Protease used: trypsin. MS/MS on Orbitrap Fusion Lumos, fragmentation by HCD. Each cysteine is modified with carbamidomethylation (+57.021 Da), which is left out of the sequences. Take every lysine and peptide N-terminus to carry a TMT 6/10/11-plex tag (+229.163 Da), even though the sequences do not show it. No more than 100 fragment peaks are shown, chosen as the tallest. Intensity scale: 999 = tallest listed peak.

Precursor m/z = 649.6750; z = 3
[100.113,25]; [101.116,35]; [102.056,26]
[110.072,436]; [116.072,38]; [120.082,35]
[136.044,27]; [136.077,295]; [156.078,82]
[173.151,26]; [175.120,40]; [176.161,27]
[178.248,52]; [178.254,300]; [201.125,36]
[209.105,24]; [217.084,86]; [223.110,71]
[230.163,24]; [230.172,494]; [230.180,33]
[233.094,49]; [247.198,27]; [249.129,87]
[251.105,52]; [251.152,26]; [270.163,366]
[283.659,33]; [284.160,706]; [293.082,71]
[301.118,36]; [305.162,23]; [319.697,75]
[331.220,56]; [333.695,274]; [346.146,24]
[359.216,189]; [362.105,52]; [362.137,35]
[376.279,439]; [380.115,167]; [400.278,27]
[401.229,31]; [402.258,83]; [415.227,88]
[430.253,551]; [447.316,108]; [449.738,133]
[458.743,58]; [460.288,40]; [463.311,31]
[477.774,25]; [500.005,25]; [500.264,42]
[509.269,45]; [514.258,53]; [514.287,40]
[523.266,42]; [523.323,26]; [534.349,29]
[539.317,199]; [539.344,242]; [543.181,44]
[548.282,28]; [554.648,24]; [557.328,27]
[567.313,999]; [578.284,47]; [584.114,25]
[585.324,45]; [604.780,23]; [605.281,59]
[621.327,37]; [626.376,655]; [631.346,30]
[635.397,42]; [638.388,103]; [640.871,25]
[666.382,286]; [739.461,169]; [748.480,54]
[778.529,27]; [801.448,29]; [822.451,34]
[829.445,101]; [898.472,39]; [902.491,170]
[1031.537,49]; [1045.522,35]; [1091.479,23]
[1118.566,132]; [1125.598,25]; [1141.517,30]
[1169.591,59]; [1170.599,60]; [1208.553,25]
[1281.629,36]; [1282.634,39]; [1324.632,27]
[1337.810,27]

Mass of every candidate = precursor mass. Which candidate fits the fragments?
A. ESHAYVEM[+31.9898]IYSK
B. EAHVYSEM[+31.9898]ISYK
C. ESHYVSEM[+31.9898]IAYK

Answer B: EAHVYSEM[+31.9898]ISYK.

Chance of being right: 90%
Peaks accounted for:
376.279,y1 +K
539.344,y2 +Y
626.376,y3 +S
739.461,y4 +I
902.491,y5 +M[+31.9898]
1031.537,y6 +E
1118.566,y7 +S
1281.629,y8 +Y
359.216,b1 +E
430.253,b2 +A
567.313,b3 +H
284.160,b3(2+)
666.382,b4 +V
333.695,b4(2+)
829.445,b5 +Y
415.227,b5(2+)
458.743,b6(2+) +S
1045.522,b7 +E
523.266,b7(2+)
1208.553,b8 +M[+31.9898]
604.780,b8(2+)
898.472,b6-H2O
449.738,b6-H2O(2+)
514.258,b7-H2O(2+)
331.220,a1
402.258,a2
539.317,a3
638.388,a4
801.448,a5
201.125,int IS
209.105,int AH
217.084,int SE
223.110,int YS-CO
233.094,int YS-H2O
251.105,int YS
293.082,int EM[+31.9898]
362.105,int SEM[+31.9898]-H2O
380.115,int SEM[+31.9898]
543.181,int YSEM[+31.9898]
102.056,imm E
110.072,imm H
136.077,imm Y
230.172,tag ion
1282.634,y8+i